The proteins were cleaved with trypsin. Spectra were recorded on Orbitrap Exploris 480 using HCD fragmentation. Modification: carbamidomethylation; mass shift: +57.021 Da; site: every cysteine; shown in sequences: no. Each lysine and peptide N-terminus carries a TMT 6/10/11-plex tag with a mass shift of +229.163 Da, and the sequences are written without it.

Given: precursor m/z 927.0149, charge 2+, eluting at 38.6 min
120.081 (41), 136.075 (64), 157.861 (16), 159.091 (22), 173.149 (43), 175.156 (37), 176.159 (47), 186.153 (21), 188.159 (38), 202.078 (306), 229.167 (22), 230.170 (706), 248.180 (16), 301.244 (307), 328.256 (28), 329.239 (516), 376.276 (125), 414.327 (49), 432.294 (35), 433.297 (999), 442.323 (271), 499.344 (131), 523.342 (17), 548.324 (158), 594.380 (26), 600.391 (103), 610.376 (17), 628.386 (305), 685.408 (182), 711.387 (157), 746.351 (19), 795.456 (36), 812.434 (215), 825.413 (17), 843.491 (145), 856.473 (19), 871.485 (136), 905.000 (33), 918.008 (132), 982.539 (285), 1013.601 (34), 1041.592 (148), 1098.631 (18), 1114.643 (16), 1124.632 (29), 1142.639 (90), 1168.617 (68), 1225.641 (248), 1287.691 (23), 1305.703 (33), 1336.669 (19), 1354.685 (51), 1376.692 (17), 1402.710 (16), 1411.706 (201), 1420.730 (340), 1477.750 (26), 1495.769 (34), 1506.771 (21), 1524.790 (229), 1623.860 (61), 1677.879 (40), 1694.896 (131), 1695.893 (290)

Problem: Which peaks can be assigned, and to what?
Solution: 136.075 Imm-Y, 159.091 Imm-W, 230.170 whole tag, 301.244 a1, 329.239 b1, 376.276 y1, 414.327 a2, 433.297 y2, 442.323 b2, 499.344 b3, 548.324 y3, 600.391 a4, 610.376 b4-H2O, 628.386 b4, 685.408 b5, 711.387 y4, 812.434 y5, 843.491 a6, 871.485 b6, 918.008 precursor-H2O^2, 982.539 y7, 1013.601 a8, 1041.592 b8, 1114.643 a9, 1124.632 b9-H2O, 1142.639 b9, 1168.617 y8, 1225.641 y9, 1287.691 b10-H2O, 1305.703 b10, 1336.669 y10-H2O, 1354.685 y10, 1402.710 b11-H2O, 1411.706 y11, 1420.730 b11, 1477.750 b12, 1506.771 y12-H2O, 1524.790 y12

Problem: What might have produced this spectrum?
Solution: VLGEGWGLTYDGK (very high, 99%)

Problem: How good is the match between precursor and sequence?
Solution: The calculated m/z is 927.0141, so the error is +0.9 ppm.

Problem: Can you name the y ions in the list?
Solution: y1, y2, y3, y4, y5, y7, y8, y9, y10, y11 and y12.

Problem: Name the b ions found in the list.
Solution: b1, b2, b3, b4, b5, b6, b8, b9, b10, b11 and b12.

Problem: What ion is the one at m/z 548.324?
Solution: Ion: y3. m/z: 548.324. Corresponds to the last 3 residues (DGK), charge 1+.